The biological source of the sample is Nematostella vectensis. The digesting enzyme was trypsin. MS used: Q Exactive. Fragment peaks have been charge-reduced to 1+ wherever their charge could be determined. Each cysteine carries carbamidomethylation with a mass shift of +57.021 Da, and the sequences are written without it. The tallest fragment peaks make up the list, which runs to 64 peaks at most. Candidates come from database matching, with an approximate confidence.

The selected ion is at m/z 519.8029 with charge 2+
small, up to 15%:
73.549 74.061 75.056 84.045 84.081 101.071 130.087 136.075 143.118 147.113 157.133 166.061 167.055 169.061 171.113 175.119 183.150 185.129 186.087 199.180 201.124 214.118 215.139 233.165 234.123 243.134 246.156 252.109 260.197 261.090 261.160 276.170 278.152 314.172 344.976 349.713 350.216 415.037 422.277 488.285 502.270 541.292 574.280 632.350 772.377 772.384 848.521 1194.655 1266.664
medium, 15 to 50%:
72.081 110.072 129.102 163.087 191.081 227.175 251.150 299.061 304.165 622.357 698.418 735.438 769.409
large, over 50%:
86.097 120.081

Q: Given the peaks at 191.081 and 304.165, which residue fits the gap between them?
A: Subtraction gives 113.084, which matches the residue mass of leucine or isoleucine (L/I) (113.084).

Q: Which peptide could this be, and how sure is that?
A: (+43.01)-FLIAEFKK
Reliability: probable

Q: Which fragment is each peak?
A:
  84.05 immonium E-H2O
  84.08 immonium K-NH3
  86.10 immonium L/I
  120.08 immonium F
  129.10 y1-H2O
  130.09 y1-NH3
  147.11 y1
  157.13 internal IA-CO
  163.09 a1
  185.13 internal IA
  191.08 b1
  199.18 internal LI-CO
  227.18 internal LI
  276.17 a2
  304.17 b2
  314.17 internal IAE
  422.28 y3
  488.29 b4
  622.36 y5
  735.44 y6
  848.52 y7

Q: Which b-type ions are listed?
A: b1, b2 and b4.